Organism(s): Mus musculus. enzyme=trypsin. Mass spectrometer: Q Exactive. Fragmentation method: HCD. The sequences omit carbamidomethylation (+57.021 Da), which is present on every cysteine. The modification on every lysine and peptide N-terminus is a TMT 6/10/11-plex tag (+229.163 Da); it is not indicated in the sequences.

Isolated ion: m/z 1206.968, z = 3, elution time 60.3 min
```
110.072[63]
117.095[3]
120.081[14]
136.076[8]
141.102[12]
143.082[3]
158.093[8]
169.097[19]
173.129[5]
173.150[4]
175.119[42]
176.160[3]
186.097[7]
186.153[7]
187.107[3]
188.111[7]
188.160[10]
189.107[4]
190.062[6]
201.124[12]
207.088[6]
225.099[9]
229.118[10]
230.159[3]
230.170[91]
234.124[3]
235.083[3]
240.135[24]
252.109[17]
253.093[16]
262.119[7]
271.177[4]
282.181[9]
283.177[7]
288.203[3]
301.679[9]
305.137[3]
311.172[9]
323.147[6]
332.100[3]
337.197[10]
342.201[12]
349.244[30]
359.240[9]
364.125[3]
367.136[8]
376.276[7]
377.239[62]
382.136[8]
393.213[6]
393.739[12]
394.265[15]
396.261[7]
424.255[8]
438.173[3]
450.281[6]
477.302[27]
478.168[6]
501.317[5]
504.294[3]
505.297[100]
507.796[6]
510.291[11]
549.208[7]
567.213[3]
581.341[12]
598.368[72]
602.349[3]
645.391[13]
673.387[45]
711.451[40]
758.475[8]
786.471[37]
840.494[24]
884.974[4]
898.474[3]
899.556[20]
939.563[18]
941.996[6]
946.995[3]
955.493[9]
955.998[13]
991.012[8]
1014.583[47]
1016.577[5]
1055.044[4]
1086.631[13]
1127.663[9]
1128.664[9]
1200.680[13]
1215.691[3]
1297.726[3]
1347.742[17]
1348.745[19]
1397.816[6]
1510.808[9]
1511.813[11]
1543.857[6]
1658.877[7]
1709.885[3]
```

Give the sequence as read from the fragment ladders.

For the precursor at m/z 1206.968 in charge state 3+, the neutral mass is 3617.882 Da.

y ions read from the C-terminal end; the starting point is water plus a proton (19.018):
y1 175.119: +156.101 = R
y2 288.203: +113.084 = L/I
y3 359.240: +71.037 = A
y5 501.317: +142.077 = a mass that would fit A + A
y6 598.368: +97.051 = P
y7 711.451: +113.083 = L/I
y8 840.494: +129.043 = E
y9 939.563: +99.069 = V
y10 1086.631: +147.068 = F
y11 1200.680: +114.049 = N
y12 1347.742: +147.062 = F
y13 1510.808: +163.066 = Y
Remaining mass between the last y ion and MH+: 2108.08 = an unresolved gap

The b-ion series, read from the N-terminus, with a start of 1.007 (one proton):
b1 377.239: +376.232 = F with the terminal +229.16
b2 505.297: +128.058 = Q
b3 602.349: +97.052 = P
b4 673.387: +71.038 = A
b5 786.471: +113.084 = L/I
b6 899.556: +113.085 = L/I
b7 1014.583: +115.027 = D
b8 1127.663: +113.080 = L/I
b(n) 1543.857: +416.194 = an unresolved gap
b(n) 1658.877: +115.020 = D

Between the cleavages of b 1658.877 and y 1510.808, by the precursor mass: 450.21 = an unresolved gap

Result: FQPALLDL{416.194}D{450.21}YFNFVELP{142.077}ALR, incomplete where a mass is shown. L = Leu or Ile.

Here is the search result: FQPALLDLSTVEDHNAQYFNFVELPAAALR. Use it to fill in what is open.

416.194 Da is STVE, whose residues add up to 416.191.
450.21 Da is HNAQ, whose residues add up to 450.198.
142.077 Da is AA, whose residues add up to 142.074.
The whole peptide comes to 3617.872 Da, against 3617.882 measured.

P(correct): 0.99
Peak annotations: 505.297 b2; 230.170 tag ion; 598.368 y6; 110.072 immonium H; 377.239 b1; 1014.583 b7; 673.387 b4; 175.119 y1; 711.451 y7; 786.471 b5; 349.244 a1; 477.302 a2; 840.494 y8; 240.135 PAA internal; 899.556 b6; 169.097 PA internal; 1348.745 y12 M+1; 939.563 y9; 252.109 HN internal; 1347.742 y12; 253.093 DH internal; 120.081 immonium F; 1086.631 y10; 955.998 b15^2 M+1; 645.391 a4; 1200.680 y11; 342.201 LLD internal; 141.102 PA-CO internal; 201.124 LS internal; 581.341 y6-NH3; 1511.813 y13 M+1; 510.291 PALLD internal; 229.118 LD internal; 225.099 DH-CO internal; 1128.664 b8 M+1; 955.493 b15^2; 282.181 PAL internal; 311.172 PAAA internal; 1127.663 b8; 359.240 y3; 1510.808 y13; 758.475 a5; 382.136 EDH internal; 158.093 y1-NH3; 424.255 PAAAL internal; 136.076 immonium Y; 367.136 DHN internal; 991.012 b16^2; 262.119 FN internal; 1658.877 b13; 323.147 HNA internal; 1543.857 b12; 173.129 LS-CO internal; 501.317 y5; 271.177 y2-NH3; 1055.044 b17^2; 364.125 EDH-H2O internal; 898.474 b14^2; 288.203 y2; 1297.726 b10-H2O; 143.082 AA internal; 438.173 DHNA internal; 234.124 FN-CO internal; 602.349 b3